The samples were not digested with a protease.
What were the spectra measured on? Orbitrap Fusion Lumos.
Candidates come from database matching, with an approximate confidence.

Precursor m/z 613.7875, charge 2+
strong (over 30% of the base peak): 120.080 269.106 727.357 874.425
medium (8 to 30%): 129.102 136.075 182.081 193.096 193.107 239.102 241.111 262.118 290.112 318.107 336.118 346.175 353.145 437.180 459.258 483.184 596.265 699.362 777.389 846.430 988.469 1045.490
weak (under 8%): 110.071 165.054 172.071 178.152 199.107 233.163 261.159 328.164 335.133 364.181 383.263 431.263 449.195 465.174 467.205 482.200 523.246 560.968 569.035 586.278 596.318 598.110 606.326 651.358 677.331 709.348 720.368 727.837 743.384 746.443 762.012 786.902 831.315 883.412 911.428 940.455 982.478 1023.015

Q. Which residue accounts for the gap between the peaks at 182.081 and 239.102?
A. A residue mass of 57.021, that of glycine (G), matches the observed gap of 57.021.

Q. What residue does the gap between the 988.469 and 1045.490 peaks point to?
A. Subtraction gives 57.021, which matches the residue mass of glycine (G) (57.021).

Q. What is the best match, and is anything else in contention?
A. HMPTFLFNGY
Est. probability: 0.99

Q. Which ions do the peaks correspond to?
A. b6 727.357 | immonium F 120.080 | b2 269.106 | b7 874.425 | y2 239.102 | y1 182.081 | b8 988.469 | immonium Y 136.075 | a6 699.362 | b9 1045.490 | y4-17 483.184 | internal PTFL 459.258 | internal FN 262.118 | internal PTF 346.175 | b5-18 596.265 | a2 241.111 | a7 846.430 | y3-17 336.118 | y3 353.145 | internal PTFLF 606.326 | immonium H 110.071 | b6-18 709.348 | internal NG 172.071 | y3-18 335.133 | internal PTFLFN 720.368 | b9^2 523.246 | y8-18 940.455 | b4 467.205 | internal FL-28 233.163 | internal FL 261.159 | y4-18 482.200 | internal PTF-18 328.164 | internal PT 199.107 | b6^2 364.181 | b4-18 449.195

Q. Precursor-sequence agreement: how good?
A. Theoretical m/z 613.7868; mass error +1.2 ppm.

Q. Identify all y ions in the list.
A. y1, y2 and y3.